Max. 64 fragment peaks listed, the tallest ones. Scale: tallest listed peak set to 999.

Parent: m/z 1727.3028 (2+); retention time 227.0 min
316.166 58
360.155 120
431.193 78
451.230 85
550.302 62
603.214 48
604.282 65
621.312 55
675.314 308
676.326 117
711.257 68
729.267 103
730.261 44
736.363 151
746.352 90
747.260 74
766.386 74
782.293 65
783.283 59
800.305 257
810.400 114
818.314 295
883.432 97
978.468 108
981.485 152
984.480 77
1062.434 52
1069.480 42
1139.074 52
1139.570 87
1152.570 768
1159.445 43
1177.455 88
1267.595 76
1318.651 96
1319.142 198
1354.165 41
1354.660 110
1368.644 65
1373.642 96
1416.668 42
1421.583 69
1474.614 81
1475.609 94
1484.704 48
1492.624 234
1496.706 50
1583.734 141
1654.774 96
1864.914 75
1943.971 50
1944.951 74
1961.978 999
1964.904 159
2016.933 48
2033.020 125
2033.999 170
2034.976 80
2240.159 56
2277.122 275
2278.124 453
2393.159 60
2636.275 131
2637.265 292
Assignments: [(451.230, "y(3)"), (550.302, "y(4)"), (736.363, "y(6)"), (883.432, "y(7)"), (984.480, "y(8)"), (1152.570, "y(10)"), (1267.595, "y(11)"), (1368.644, "y(12)"), (1496.706, "y(13)"), (1583.734, "y(14)"), (1654.774, "y(15)"), (1864.914, "y(17)"), (1961.978, "y(18)"), (981.485, "y(18)²⁺"), (2033.020, "y(19)"), (2277.122, "y(21)"), (1139.074, "y(21)²⁺"), (2636.275, "y(24)"), (1318.651, "y(24)²⁺"), (1354.165, "y(25)²⁺"), (818.314, "b(8)"), (1062.434, "b(10)"), (1177.455, "b(11)"), (1421.583, "b(13)"), (1492.624, "b(14)"), (1943.971, "y(18)-H2O"), (1944.951, "y(18)-NH3"), (729.267, "b(7)-H2O"), (730.261, "b(7)-NH3"), (800.305, "b(8)-H2O"), (1159.445, "b(11)-H2O"), (1474.614, "b(14)-H2O"), (1475.609, "b(14)-NH3"), (316.166, "int APF"), (360.155, "int PFD"), (431.193, "int APFD"), (604.282, "int PFDPF"), (675.314, "int PFDPFA"), (1139.570, "y(21)²⁺ iso1"), (1319.142, "y(24)²⁺ iso1"), (1354.660, "y(25)²⁺ iso1"), (2278.124, "y(21) iso1"), (2637.265, "y(24) iso1")]
Best match: SQDDETAAPFDPFAPPLASQTDPATFGEVFER
Estimated probability: 99%
Molecular formula: C154H221N37O54
Calculated mass: 3452.5685 Da
Error: +6.5 ppm
Explained intensity: 80%
Bond coverage: 18 of 31
Observed mass: 3452.591 Da

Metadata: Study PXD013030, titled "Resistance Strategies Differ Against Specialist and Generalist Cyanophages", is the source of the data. Sample conditions: organism: Synechococcus; treatment: cyanophage infection. Digestion was done with trypsin. Spectra from Q Exactive, fragmentation method HCD.